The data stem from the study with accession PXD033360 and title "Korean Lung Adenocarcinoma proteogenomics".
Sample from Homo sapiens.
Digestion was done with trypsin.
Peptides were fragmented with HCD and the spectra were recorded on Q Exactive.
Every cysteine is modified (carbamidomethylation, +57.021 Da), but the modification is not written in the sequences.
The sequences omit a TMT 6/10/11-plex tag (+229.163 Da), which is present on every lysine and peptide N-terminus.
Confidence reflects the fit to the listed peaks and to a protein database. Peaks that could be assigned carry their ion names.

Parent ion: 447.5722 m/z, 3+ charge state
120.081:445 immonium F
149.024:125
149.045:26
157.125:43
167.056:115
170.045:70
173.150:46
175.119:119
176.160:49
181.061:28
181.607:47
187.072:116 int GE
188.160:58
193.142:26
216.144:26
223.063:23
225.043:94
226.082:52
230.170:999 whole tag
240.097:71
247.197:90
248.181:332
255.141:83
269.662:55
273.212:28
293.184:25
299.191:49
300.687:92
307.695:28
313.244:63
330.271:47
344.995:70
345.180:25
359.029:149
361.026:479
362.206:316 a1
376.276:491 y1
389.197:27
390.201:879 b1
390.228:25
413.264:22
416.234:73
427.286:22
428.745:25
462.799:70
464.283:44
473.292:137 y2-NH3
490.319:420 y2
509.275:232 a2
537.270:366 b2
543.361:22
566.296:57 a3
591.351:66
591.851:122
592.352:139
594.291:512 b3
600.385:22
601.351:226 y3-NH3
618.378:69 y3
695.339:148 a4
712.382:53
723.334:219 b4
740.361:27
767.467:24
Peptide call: CFGEQNK [high]
Modifications: only the fixed ones; Formula: C52[13C]8H95N13[15N]2O17S; Calculated mass: 1339.6960 Da; Mass error: -0.9 ppm; Backbone bonds with an ion: 6 of 6; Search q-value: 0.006; From protein: Aminoacyl tRNA synthase complex-interacting multifunctional protein 2 (AIMP2, Q13155); Protein positions: 168-174; Taxon: Homo sapiens; Precursor neutral mass: 1339.695 Da; Residues whose order the peaks leave open: none